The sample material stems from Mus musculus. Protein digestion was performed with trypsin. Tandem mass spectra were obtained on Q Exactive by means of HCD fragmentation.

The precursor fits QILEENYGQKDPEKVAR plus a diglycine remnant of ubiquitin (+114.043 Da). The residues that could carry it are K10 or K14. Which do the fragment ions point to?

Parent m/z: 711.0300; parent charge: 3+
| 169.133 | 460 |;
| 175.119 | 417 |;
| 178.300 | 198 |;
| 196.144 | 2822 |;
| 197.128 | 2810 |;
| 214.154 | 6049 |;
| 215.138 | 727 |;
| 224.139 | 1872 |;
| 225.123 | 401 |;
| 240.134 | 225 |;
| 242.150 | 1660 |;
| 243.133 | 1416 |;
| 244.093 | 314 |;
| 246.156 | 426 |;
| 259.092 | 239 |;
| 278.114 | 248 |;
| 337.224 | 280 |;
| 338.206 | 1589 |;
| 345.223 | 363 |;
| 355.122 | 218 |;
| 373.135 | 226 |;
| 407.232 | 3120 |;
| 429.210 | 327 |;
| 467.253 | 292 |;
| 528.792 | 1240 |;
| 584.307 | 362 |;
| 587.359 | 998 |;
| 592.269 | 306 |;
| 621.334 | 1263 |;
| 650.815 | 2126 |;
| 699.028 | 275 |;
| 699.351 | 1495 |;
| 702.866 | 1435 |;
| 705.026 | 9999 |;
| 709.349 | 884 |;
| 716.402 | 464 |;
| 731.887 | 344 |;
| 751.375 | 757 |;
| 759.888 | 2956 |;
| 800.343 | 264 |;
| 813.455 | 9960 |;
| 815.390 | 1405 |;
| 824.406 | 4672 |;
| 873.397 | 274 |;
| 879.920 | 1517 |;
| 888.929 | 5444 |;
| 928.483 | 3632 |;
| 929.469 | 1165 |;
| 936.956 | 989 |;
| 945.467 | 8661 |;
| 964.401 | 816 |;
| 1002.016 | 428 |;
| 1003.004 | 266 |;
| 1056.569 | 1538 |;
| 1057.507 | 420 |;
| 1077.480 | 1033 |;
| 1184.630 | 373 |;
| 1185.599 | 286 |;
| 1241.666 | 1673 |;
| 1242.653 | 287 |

site: K14 | peptide: QILEENYGQKDPEK(gg)VAR. Judged by y6++ at 407.232, y6 at 813.455 and y7 at 928.483, the fit is to K14 and not to K10.

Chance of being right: 0.99
Annotated peaks: y1 175.119, a2 214.154, internal LE-CO 215.138, b2-H2O 224.139, b2-NH3 225.123, b2 242.150, internal LE 243.133, internal EN 244.093, y2 246.156, internal EE 259.092, internal NY 278.114, b3-H2O 337.224, b3-NH3 338.206, y3 345.223, internal EEN-H2O 355.122, internal EEN 373.135, y6++ 407.232, internal GQKD 429.210, b4-NH3 467.253, y8++ 528.792, y9-NH3++ 584.307, y4 587.359, y10++ 621.334, b11-H2O++ 650.815, y11++ 702.866, precursor-H2O+++ 705.026, b6-H2O 709.349, y5 716.402, y12-NH3++ 751.375, y12++ 759.888, y6 813.455, y13-H2O++ 815.390, y13++ 824.406, b7-NH3 873.397, y14-H2O++ 879.920, y14++ 888.929, y7 928.483, y15-NH3++ 936.956, y15++ 945.467, y16++ 1002.016, y8 1056.569, b9-H2O 1057.507, y9 1184.630, b10-H2O 1185.599, y10 1241.666